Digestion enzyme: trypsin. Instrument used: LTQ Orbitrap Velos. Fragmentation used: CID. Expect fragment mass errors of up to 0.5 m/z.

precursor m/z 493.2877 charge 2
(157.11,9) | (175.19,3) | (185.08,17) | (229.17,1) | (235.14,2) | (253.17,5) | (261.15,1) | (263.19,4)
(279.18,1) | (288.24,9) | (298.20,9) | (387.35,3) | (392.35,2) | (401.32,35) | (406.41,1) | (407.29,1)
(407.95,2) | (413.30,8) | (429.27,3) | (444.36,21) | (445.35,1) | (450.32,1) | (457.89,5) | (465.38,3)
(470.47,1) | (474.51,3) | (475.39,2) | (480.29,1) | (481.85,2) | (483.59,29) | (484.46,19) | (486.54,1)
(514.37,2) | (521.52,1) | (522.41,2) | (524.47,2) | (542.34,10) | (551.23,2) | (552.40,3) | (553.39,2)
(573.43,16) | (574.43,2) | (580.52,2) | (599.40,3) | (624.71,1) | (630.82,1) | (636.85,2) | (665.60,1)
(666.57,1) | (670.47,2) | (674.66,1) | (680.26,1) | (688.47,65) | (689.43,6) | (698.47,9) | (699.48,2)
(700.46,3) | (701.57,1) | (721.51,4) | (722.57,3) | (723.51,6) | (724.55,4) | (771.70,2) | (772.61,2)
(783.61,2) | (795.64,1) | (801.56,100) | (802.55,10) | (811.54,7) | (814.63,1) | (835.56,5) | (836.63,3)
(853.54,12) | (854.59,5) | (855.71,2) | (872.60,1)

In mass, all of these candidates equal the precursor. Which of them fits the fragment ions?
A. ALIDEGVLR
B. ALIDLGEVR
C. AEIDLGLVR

Answer: A
Matches (b and y ions) = 16 for A, 10 for B and 9 for C.

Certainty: very high, 99%
Peak identities: 157.11 is a2 or y1-18; 175.19 is y1; 185.08 is b2; 288.24 is y2; 298.20 is b3; 387.35 is y3; 401.32 is y7^2; 413.30 is b4; 444.36 is y4; 445.35 is y4 M+1; 457.89 is y8^2; 524.47 is b5-18; 542.34 is b5; 573.43 is y5; 574.43 is y5 M+1; 599.40 is b6; 688.47 is y6; 689.43 is y6 M+1; 698.47 is b7; 699.48 is b7 M+1; 801.56 is y7; 802.55 is y7 M+1; 811.54 is b8